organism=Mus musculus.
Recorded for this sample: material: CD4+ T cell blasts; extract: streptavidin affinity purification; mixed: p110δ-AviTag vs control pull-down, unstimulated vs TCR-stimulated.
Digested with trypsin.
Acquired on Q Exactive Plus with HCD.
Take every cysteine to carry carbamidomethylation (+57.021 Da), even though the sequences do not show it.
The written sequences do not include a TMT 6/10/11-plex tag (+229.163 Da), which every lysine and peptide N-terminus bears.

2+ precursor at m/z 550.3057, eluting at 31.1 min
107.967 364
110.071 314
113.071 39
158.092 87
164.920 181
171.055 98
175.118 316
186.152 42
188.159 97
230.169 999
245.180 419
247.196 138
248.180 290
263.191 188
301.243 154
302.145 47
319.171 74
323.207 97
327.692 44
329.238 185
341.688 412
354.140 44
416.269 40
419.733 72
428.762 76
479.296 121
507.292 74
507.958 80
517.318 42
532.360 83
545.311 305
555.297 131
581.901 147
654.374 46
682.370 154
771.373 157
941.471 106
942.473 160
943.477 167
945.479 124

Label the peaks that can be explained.
y1 = 175.118 | y3 = 319.171 | y5 = 555.297 | y7 = 771.373 | b1 = 329.238 | b2 = 416.269 | b3 = 545.311 | b4 = 682.370 | b4^2+ = 341.688 | b6^2+ = 419.733 | y1-17 = 158.092 | y3-17 = 302.145 | a1 = 301.243 | a3 = 517.318 | a4 = 654.374 | internal SEH = 354.140 | immonium H = 110.071 | cleaved tag = 230.169

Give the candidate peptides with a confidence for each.
VSEHVGSR, confident

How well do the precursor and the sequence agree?
A theoretical m/z of 550.3065 puts the error at -1.5 ppm.

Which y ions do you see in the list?
y1, y3, y5 and y7.

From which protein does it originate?
SWI/SNF complex subunit SMARCC1 (Smarcc1, P97496), residues 644 to 651 (other genes whose proteins hold it: 1).